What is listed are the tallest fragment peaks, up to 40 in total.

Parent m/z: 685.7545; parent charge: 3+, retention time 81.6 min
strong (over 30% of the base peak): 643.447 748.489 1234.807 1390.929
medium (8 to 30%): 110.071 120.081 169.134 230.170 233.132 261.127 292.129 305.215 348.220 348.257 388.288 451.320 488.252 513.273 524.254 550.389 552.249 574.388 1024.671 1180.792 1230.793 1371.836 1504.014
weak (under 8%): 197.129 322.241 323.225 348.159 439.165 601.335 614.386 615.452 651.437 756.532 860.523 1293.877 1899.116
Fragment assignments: 451.32 [y1], 550.39 [y2], 651.44 [y3], 748.49 [y4], 1180.79 [y5], 1293.88 [y6], 1390.93 [y7], 1504.01 [y8], 261.13 [b2], 348.16 [b3], 552.25 [b5], 197.13 [b2-CH4SO], 488.25 [b5-CH4SO], 601.34 [b6-CH4SO], 233.13 [a2], 524.25 [a5], 292.13 [internal SGF], 643.45 [internal PLK(+304.21)], 756.53 [internal IPLK(+304.21)], 120.08 [immonium F], 305.22 [intact tag]
Top hit: M(+15.99)LSGFIPLK(+304.21)PTVK(+304.21) (confidence 99%)
Formula: C84[13C]14H165N17[15N]4O23S
Calculated mass: 2054.2459 Da
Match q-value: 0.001
Precursor neutral mass: 2054.242 Da

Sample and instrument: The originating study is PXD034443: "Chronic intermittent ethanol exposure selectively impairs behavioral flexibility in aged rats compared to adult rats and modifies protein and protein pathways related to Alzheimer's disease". Organism: Rattus norvegicus. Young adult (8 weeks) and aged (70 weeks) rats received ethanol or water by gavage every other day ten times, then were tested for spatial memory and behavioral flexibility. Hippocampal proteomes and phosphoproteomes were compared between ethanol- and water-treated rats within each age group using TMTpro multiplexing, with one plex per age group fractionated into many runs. The sample: material: hippocampus; time: young adult (8 weeks old at start); tmt mix: ethanol gavage and water gavage rats; fraction: 3. Digestion of the proteins employed trypsin. The peptides were measured on Q Exactive HF.